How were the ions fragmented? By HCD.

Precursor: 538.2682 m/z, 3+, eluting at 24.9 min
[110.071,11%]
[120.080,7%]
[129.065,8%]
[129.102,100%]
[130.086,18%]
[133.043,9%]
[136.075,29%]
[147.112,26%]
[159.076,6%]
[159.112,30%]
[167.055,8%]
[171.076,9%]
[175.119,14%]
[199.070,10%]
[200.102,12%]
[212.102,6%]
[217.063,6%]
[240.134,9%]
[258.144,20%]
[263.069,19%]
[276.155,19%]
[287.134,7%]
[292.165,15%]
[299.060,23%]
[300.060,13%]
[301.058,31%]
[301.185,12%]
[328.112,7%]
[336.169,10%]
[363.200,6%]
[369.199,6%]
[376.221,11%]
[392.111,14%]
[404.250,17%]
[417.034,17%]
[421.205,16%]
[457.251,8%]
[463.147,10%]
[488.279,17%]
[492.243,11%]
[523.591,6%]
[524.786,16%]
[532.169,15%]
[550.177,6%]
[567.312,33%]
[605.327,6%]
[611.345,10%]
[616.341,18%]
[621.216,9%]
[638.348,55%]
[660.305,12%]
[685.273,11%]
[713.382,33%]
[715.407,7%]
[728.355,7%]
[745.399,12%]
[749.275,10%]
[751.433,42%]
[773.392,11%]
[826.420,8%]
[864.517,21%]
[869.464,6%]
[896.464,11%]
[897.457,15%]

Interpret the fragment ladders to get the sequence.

Precursor (3+) at m/z 538.2682: neutral mass 1611.783 Da.

With water plus a proton (19.018) as the starting point, the y ladder from the C-terminus reads:
y1 147.112: +128.094 = K
y2 276.155: +129.043 = E
y3 404.250: +128.095 = K
y4 567.312: +163.062 = Y
y5 638.348: +71.036 = A
y6 751.433: +113.085 = L/I
y7 864.517: +113.084 = L/I
Taking the last y ion from MH+ leaves 748.27 = a gap, left open

The b ions, taken from the N-terminus, build up from a proton (1.007):
b2 263.069: +262.062 = perhaps D + M(+15.99), or M + M (order unknown)
b3 392.111: +129.042 = E
b4 463.147: +71.036 = A
b5 550.177: +87.030 = S
b6 621.216: +71.039 = A
b7 749.275: +128.059 = Q

From these steps alone: {262.062}EASAQLLAYKEK. Any L could be I.

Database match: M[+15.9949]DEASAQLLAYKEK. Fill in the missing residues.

M[+15.9949]D weighs 262.062, for the gap of 262.062.
Calculated mass 1611.781 Da; observed 1611.783 Da.

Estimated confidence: firm
Ion assignments: {"y1": 147.112, "y2": 276.155, "y3": 404.250, "y4": 567.312, "y5": 638.348, "y6": 751.433, "y6++": 376.221, "y7": 864.517, "y11++": 611.345, "b2": 263.069, "b3": 392.111, "b4": 463.147, "b5": 550.177, "b6": 621.216, "b7": 749.275, "y1-H2O": 129.102, "y1-NH3": 130.086, "y2-H2O": 258.144, "y8-NH3++": 488.279, "b2-CH4SO": 199.070, "b3-CH4SO": 328.112, "b5-H2O": 532.169, "b7-CH4SO": 685.273, "SAQ internal": 287.134, "AYK internal": 363.200, "YKE internal": 421.205, "AYKE internal": 492.243, "imm Y": 136.075}